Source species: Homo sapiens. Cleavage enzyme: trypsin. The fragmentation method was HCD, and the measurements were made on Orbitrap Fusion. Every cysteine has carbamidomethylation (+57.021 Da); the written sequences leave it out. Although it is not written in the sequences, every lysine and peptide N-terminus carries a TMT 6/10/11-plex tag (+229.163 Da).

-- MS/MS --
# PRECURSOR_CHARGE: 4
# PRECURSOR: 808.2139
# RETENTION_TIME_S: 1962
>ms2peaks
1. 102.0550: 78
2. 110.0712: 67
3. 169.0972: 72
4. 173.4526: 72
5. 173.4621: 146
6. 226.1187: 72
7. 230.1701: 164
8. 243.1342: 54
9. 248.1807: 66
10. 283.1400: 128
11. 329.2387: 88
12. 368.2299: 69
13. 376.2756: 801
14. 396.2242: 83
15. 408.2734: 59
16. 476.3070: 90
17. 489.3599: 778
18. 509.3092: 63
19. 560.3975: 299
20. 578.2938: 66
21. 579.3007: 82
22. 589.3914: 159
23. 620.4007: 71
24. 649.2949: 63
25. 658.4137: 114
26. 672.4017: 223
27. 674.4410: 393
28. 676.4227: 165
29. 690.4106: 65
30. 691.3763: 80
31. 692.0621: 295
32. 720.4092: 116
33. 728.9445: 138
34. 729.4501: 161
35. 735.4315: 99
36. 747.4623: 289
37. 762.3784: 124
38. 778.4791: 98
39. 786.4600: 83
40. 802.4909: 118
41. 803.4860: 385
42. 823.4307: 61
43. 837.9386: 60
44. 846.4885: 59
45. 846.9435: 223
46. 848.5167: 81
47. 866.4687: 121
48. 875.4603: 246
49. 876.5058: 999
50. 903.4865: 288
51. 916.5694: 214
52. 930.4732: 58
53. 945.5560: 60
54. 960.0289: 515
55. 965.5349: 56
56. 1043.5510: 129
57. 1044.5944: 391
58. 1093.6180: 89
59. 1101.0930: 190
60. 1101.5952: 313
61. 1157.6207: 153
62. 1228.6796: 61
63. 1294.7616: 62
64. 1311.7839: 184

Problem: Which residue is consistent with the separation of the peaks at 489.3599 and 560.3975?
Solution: Gap 71.0376: alanine (A), residue mass 71.0371.

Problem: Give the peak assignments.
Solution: immonium E = 102.0550, immonium H = 110.0712, internal PA = 169.0972, internal PQ = 226.1187, whole tag = 230.1701, internal LE = 243.1342, internal PQG = 283.1400, b1 = 329.2387, y1 = 376.2756, internal IPQG = 396.2242, b2 = 476.3070, y2 = 489.3599, internal PQGIL = 509.3092, y3 = 560.3975, internal PETHI = 578.2938, b3 = 589.3914, internal PSPETH = 649.2949, b4-H2O = 658.4137, y4 = 674.4410, b4 = 676.4227, internal PETHII = 691.3763, b5-H2O = 729.4501, b5 = 747.4623, y5-NH3 = 786.4600, y5 = 803.4860, b14-H2O^2 = 837.9386, b14^2 = 846.9435, b6 = 876.5058, b15^2 = 903.4865, y6 = 916.5694, b16^2 = 960.0289, b8 = 1044.5944, y18^2 = 1093.6180, b19^2 = 1101.0930, b19^2+i = 1101.5952, b10 = 1228.6796, y10-NH3 = 1294.7616, y10 = 1311.7839

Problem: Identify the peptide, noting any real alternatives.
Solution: VFISAEPAPSPETHIIPQGILENAIK
P(correct): 0.99

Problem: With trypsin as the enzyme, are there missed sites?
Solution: No, none.

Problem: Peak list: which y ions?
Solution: y1, y2, y3, y4, y5, y6, y10 and y18.

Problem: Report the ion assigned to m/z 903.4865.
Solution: m/z 903.4865, ion b15^2, the first 15 residues (VFISAEPAPSPETHI), charge 2+.

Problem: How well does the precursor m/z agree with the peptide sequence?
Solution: The calculated m/z comes out at 808.2114, for an error of +3.1 ppm.